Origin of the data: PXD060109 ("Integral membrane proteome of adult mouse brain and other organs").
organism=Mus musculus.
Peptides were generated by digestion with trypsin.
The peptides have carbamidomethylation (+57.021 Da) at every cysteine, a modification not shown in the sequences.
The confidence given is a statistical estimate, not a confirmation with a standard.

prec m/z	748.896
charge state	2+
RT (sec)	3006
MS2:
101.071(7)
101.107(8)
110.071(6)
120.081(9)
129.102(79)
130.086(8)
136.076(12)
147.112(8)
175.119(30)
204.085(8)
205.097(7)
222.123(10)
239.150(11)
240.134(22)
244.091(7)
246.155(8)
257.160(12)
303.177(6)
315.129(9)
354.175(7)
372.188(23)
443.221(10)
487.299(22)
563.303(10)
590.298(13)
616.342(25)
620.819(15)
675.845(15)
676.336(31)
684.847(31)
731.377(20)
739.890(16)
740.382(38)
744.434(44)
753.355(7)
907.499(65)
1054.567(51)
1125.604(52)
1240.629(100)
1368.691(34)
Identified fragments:
101.071  Imm-Q
101.107  a1
120.081  Imm-F
136.076  Imm-Y
175.119  y1
239.150  b2-18
240.134  b2-17
244.091  internal QD
246.155  y2
257.160  b2
315.129  internal QDA
354.175  b3-18
372.188  b3
443.221  b4
487.299  y4
563.303  y9^2
590.298  b5
616.342  y5
620.819  y10^2
675.845  y11-18^2
676.336  y11-17^2
684.847  y11^2
739.890  parent-18^2
740.382  parent-17^2
744.434  y6
753.355  b6
907.499  y7
1054.567  y8
1125.604  y9
1240.629  y10
1368.691  y11
Rank 1: KQDAFYKEQLAR, confident
Mods: none
Elemental formula: C67H105N19O20
Intensity explained: 83%
Backbone bonds with an ion: 10 of 11
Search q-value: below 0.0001
From protein: MICOS complex subunit Mic19 (Chchd3, Q9CRB9)
Location: 136-147
Taxon: Mus musculus
Neutral mass: 1495.777 Da